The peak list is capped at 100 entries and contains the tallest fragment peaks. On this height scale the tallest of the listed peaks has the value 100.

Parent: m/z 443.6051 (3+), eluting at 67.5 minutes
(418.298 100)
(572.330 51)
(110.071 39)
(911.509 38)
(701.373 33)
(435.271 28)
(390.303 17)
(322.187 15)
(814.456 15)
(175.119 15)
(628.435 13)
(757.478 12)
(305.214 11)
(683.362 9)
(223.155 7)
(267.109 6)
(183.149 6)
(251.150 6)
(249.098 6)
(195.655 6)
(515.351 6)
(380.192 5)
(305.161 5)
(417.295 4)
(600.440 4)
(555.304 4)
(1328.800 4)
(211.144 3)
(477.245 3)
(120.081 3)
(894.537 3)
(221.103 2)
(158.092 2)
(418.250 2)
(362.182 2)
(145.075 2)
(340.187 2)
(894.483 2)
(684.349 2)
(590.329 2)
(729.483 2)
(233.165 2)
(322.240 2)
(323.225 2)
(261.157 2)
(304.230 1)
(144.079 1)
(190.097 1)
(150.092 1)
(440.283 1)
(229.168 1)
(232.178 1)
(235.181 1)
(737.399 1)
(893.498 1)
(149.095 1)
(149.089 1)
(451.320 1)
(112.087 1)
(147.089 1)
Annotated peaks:
175.12  y1
322.19  y2
435.27  y3
572.33  y4
701.37  y5
814.46  y6
911.51  y7
418.30  b1
515.35  b2
628.44  b3
757.48  b4
894.54  b5
158.09  y1-NH3
305.16  y2-NH3
555.30  y4-NH3
683.36  y5-H2O
684.35  y5-NH3
893.50  y7-H2O
894.48  y7-NH3
390.30  a1
600.44  a3
729.48  a4
1328.80  p
183.15  internal-PL-CO
211.14  internal-PL
223.16  internal-HI-CO
233.17  internal-IF-CO
249.10  internal-EH-H2O
251.15  internal-HI
261.16  internal-IF
267.11  internal-EH
340.19  internal-PLE
362.18  internal-LEH-H2O
380.19  internal-LEH
477.25  internal-PLEH
590.33  internal-PLEHI
737.40  internal-PLEHIF
110.07  immonium H
112.09  immonium R-NH3
120.08  immonium F
305.21  tag ion
Candidates: {"[TMTpro]-IPLEHIFR": "99%"}
PTMs: a TMTpro tag on the N-terminus
Elemental formula: C57[13C]7H102N14[15N]2O14
Monoisotopic mass: 1327.7937 Da
Matched intensity: 93%
Cleavages seen: 7 of 7
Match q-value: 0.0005
Protein match: Raftlin lipid raft linker 1 (Rftn1, A0ABK0M184)
Taxon: Rattus norvegicus
Observed mass: 1327.793 Da
Stretches of unproven order: none

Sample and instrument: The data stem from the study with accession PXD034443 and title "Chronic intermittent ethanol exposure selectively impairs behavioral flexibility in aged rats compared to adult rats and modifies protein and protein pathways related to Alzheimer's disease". The material is from Rattus norvegicus. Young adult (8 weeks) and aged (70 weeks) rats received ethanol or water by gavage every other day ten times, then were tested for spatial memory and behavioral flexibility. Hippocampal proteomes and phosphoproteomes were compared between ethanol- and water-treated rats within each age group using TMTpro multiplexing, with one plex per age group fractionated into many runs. Conditions of this sample: material: hippocampus; time: aged (70 weeks old at start); tmt mix: ethanol gavage and water gavage rats; fraction: 5. For digestion, trypsin was used. Instrument: Q Exactive HF.